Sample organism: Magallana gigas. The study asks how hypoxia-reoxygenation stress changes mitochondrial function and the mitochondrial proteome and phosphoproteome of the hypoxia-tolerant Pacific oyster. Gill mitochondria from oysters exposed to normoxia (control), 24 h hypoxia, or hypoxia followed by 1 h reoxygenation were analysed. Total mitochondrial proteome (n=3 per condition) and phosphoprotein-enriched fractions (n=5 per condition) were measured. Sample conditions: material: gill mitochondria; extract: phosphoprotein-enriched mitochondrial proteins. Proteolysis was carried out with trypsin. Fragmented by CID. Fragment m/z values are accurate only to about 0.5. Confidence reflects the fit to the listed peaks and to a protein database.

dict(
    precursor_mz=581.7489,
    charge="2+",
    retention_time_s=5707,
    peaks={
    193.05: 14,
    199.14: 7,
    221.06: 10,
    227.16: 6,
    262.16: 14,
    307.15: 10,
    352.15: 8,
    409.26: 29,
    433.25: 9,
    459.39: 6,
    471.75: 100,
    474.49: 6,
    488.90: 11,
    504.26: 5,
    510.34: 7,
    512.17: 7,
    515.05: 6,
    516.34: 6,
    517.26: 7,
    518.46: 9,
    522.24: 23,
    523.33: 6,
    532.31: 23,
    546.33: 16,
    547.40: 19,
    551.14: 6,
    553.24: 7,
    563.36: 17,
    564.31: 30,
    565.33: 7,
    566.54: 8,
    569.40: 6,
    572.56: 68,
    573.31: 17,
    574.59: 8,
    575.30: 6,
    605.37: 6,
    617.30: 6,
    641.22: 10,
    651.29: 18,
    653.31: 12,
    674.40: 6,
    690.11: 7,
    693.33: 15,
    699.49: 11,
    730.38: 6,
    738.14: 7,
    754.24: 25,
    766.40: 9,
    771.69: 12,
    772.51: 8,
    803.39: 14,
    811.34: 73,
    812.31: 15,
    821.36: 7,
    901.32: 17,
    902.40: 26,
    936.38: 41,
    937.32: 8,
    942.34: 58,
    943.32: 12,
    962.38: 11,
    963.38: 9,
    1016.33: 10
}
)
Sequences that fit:
- GYMC(cam)ELFDK: 99%
Bond coverage: 8 of 8; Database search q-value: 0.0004; Neutral mass: 1161.483 Da
Interpreted peaks: 471.75 -> y7++; 811.34 -> y6; 572.56 -> precursor-H2O++; 942.34 -> y7; 409.26 -> y3; 754.24 -> b6; 522.24 -> y4; 651.29 -> y5; 901.32 -> b7; 812.31 -> y6 M+1; 193.05 -> a2; 262.16 -> y2; 943.32 -> y7 M+1; 221.06 -> b2; 1016.33 -> b8; 641.22 -> b5; 352.15 -> b3; 512.17 -> b4; 553.24 -> y8++; 523.33 -> y4 M+1; 504.26 -> y4-H2O